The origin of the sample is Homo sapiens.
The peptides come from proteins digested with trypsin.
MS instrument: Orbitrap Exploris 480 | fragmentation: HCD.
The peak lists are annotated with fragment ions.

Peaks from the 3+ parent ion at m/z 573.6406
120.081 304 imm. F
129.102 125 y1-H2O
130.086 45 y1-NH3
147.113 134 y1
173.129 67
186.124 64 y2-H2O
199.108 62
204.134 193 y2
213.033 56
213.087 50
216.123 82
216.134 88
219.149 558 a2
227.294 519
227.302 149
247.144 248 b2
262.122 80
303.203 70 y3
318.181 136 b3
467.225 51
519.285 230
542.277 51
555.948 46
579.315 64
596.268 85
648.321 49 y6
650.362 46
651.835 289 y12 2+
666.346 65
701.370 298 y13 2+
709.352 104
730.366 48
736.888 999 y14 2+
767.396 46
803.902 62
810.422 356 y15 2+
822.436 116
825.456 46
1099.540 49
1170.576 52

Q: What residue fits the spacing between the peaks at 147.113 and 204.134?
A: Delta = 57.021; match: glycine (G) (residue mass 57.021).

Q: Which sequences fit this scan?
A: VFAVGVRNIDSEEVGK 99%